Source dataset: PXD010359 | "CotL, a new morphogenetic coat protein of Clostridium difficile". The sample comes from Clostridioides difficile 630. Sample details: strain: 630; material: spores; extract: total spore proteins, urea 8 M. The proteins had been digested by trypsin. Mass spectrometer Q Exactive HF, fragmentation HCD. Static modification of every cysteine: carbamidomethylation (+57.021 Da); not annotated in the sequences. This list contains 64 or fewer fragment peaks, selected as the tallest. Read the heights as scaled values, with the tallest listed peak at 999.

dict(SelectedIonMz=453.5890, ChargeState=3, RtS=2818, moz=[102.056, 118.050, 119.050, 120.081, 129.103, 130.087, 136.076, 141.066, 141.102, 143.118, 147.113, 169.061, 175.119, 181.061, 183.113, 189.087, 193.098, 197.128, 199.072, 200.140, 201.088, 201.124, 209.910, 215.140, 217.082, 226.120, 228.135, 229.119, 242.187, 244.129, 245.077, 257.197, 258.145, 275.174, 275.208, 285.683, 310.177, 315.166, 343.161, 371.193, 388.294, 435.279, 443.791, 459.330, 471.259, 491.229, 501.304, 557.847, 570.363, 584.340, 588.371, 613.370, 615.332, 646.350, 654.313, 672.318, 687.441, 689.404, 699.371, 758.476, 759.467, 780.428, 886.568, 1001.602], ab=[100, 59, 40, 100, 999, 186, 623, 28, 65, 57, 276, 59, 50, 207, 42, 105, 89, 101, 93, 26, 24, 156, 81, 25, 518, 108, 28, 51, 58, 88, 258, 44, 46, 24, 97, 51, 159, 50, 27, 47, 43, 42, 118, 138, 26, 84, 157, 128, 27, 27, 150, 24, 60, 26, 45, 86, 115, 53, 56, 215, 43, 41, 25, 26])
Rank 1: DEIDKAVEALKK
Confidence in the match: 99%
Runners-up: -
Modifications: none
Calculated mass: 1357.7453 Da
Share of listed intensity explained: 57%
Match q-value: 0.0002
Organism: Clostridioides difficile
Order taken from the database: D1-E2
Annotation: 102.056 (imm(E)); 129.103 (y1-H2O); 130.087 (y1-NH3); 147.113 (y1); 217.082 (a2); 245.077 (b2); 257.197 (y2-H2O); 275.208 (y2); 285.683 (y5-H2O++); 315.166 (internal DKA); 371.193 (internal AVEA); 388.294 (y3); 435.279 (y8-NH3++); 443.791 (y8++); 459.330 (y4); 501.304 (y9++); 557.847 (y10++); 570.363 (y5-H2O); 588.371 (y5); 613.370 (y11-H2O++); 654.313 (b6-H2O); 672.318 (b6); 687.441 (y6); 758.476 (y7); 886.568 (y8); 1001.602 (y9)